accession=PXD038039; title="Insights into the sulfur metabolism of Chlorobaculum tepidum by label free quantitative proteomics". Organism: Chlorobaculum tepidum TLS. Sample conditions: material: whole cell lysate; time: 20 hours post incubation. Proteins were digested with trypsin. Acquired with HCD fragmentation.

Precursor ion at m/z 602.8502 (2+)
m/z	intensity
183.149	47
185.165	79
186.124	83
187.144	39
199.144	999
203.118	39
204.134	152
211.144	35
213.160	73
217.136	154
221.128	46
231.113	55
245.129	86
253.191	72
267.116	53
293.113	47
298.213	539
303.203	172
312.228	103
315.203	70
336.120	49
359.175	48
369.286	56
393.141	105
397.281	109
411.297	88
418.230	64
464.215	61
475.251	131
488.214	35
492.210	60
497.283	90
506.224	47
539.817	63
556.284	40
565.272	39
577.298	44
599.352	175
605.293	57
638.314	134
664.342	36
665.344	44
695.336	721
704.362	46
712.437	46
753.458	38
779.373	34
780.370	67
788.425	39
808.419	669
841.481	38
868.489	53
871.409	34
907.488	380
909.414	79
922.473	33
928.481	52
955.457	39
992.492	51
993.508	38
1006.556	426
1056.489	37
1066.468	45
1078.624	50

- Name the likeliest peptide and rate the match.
  VVVVLGYGDVGK
P(correct): 99%

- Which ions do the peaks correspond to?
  {"internal VL-CO": 185.165, "y2-H2O": 186.124, "b2": 199.144, "y2": 204.134, "internal VL": 213.160, "b3": 298.213, "y3": 303.203, "internal VVL": 312.228, "internal YGD": 336.120, "a4": 369.286, "internal GYGD": 393.141, "b4": 397.281, "internal VVVL": 411.297, "y4": 418.230, "y5": 475.251, "y6": 638.314, "y7": 695.336, "b7-H2O": 712.437, "y8": 808.419, "y9": 907.488, "y10": 1006.556}
Probable second peptide in the scan: MLNVVGDPIDGKGPVPAK, 3+, precursor 603.00. Ions: y3 315.203, b3 359.175, y8 753.458, y9 868.489, y11 1078.624